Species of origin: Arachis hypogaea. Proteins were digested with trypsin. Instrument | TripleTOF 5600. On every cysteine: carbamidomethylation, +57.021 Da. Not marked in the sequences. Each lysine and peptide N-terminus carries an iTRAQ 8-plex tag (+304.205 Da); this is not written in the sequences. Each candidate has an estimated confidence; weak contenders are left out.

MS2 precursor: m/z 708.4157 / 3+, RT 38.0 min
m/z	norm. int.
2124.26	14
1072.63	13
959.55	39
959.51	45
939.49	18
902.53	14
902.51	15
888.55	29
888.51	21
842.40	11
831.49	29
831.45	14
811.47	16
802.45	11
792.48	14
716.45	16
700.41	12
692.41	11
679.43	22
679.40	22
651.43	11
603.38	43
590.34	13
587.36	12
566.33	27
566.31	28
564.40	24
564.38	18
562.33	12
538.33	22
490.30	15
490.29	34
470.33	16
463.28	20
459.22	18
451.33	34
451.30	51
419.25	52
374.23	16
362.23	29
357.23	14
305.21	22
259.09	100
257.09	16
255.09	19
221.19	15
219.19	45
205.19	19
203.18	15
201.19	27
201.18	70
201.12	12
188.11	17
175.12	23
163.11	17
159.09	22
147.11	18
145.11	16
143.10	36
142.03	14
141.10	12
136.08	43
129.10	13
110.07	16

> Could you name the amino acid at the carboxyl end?
It is lysine (K).

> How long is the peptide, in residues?
Its length is 15 residues.

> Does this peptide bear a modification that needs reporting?
No, none.

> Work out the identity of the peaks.
mz,ion
564.40,y2
362.23,b1
490.29,b2
603.38,b3
716.45,b4
831.49,b5
902.53,b6
959.55,b7
1072.63,b8

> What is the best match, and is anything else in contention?
GQLIDAGITSADILK
Assignment confidence: high
Could also be: -

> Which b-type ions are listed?
b1, b2, b3, b4, b5, b6, b7 and b8.

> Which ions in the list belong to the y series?
y2.

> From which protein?
MI domain-containing protein (Ahy_A01g001384, A0A445EN38), residues 244 to 258; it is shared, with other genes numbering 1.